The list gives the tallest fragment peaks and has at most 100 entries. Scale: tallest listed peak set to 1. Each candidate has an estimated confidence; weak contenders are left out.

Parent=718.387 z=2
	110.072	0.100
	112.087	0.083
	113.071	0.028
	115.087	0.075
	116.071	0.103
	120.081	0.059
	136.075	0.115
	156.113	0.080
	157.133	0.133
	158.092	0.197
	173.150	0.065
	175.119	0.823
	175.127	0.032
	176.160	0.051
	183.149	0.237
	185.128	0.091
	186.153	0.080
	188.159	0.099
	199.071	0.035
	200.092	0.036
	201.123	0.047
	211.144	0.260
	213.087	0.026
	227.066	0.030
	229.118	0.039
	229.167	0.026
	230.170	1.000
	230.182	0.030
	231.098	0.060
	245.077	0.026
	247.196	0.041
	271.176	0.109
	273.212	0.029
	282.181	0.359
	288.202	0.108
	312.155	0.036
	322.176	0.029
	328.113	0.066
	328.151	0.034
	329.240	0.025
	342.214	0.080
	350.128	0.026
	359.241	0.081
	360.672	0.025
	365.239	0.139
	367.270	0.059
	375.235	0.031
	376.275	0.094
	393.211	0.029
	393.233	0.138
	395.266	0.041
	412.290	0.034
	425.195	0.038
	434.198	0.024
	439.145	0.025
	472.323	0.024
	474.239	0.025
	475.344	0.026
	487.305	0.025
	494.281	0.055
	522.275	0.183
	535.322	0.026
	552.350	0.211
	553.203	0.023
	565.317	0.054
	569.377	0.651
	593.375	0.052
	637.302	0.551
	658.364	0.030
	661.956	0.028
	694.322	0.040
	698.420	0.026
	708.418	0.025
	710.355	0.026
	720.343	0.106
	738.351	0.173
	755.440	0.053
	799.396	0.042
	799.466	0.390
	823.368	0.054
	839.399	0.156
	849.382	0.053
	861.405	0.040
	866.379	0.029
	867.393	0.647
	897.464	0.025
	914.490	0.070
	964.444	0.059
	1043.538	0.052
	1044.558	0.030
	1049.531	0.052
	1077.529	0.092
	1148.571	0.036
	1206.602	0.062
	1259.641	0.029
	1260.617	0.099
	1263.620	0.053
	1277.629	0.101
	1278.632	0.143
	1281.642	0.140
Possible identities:
- (tmt)-YEDTEPLALR	firm
Mods: a TMT 6/10/11-plex tag on the N-terminus; Chemical formula: C61[13C]4H103N14[15N]O21; Calculated monoisotopic mass: 1434.7557 Da; Matched intensity: 73%; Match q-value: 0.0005; Protein: Uncharacterized protein (KIW84_050534, A0A9D5ACI6); Protein positions: 58-67; Taxon: Pisum sativum; Precursor neutral mass: 1434.759 Da; Order taken from the database: none
Labelled peaks:
175.12 y1
288.20 y2
359.24 y3
472.32 y4
569.38 y5
698.42 y6
799.47 y7
914.49 y8
1043.54 y9
393.23 b1
522.28 b2
637.30 b3
738.35 b4
867.39 b5
964.44 b6
1077.53 b7
1148.57 b8
158.09 y1-NH3
271.18 y2-NH3
342.21 y3-NH3
552.35 y5-NH3
897.46 y8-NH3
720.34 b4-H2O
849.38 b5-H2O
365.24 a1
494.28 a2
710.36 a4
839.40 a5
1049.53 a7
157.13 internal-LA-CO
183.15 internal-PL-CO
185.13 internal-LA
211.14 internal-PL
213.09 internal-TE-H2O
227.07 internal-ED-H2O
231.10 internal-TE
245.08 internal-ED
282.18 internal-PLA
328.15 internal-TEP
395.27 internal-PLAL
112.09 R-NH3 immonium
136.08 Y immonium
230.17 whole tag

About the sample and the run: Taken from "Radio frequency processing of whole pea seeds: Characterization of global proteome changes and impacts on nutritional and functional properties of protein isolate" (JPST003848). The sample was sourced from Lathyrus oleraceus subsp. oleraceus. Conditions of this sample: material: seed protein isolate. The proteins were cleaved with trypsin. Acquisition details: instrument Q Exactive, fragmentation HCD.